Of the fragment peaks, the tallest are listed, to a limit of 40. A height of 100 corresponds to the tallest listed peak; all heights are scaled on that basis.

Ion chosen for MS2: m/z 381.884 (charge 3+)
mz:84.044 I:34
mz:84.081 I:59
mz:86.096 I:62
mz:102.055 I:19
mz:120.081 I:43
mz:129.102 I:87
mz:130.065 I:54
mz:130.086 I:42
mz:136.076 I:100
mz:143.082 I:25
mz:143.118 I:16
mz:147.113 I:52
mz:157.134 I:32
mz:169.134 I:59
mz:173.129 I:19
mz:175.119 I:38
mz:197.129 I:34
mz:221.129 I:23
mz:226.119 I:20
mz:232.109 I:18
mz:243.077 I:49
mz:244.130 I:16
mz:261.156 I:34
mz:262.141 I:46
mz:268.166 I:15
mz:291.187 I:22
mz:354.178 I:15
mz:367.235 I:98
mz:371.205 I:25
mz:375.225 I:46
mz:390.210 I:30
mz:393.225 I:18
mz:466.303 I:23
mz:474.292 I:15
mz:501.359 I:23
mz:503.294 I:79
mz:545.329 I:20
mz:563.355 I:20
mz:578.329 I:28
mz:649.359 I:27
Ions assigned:
147.11 → y1
262.14 → y2
375.23 → y3
474.29 → y4
545.33 → y5
371.21 → b3
129.10 → y1-H2O
130.09 → y1-NH3
244.13 → y2-H2O
226.12 → b2-NH3
354.18 → b3-NH3
84.04 → Imm-E-H2O
84.08 → Imm-K-NH3
86.10 → Imm-L/I
102.06 → Imm-E
Ranked matches: {"KNQVEAVLDK": "firm, 99%"}
Mods: none; Elemental formula: C49H86N14O17; Calculated monoisotopic mass: 1142.6295 Da; Bond coverage: 6 of 9; Species: Pisum sativum; Precursor neutral mass: 1142.630 Da

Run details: The origin of the sample is Lathyrus oleraceus. Recorded for this sample: material: chloroplast membrane fraction; extract: sucrose gradient membrane fraction, in-gel tryptic digest. Protease: trypsin. MS used: Orbitrap Eclipse.